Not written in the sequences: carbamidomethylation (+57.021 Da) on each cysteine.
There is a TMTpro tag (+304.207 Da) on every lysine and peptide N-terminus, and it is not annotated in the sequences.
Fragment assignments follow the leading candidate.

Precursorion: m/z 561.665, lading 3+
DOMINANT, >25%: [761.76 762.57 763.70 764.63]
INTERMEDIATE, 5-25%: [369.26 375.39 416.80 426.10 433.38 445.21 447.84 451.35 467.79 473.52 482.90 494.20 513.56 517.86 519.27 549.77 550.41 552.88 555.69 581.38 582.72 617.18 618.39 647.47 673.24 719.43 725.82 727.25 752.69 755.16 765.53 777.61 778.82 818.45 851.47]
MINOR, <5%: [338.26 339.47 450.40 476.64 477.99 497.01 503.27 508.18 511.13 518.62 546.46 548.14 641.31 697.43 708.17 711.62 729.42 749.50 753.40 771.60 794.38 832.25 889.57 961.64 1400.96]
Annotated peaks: 519.27 = y4; 719.43 = y6 +AE; 818.45 = y7 +V; 473.52 = y8^2 +Q; 369.26 = b1^2 +K; 433.38 = b2^2 +Q; 482.90 = b3^2 +V; 582.72 = b5^2 +AE; 618.39 = b6^2 +A; 711.62 = b7^2 +W; 755.16 = b8^2 +S
Top candidate: KQVAEAWSR - fairly confident
Modified residues: only the fixed ones
Calculated mass: 1681.9761 Da
Explained intensity: 16%
Protein match: Prolyl 3-hydroxylase OGFOD1 (OGFOD1, Q8N543)
Measured neutral mass: 1681.973 Da

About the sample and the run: Sampled organism(s): Homo sapiens. Proteins were subjected to digestion with trypsin. The peptide ions were fragmented by CID; the mass spectrometer was Orbitrap Eclipse. Expect fragment mass errors of up to 0.5 m/z.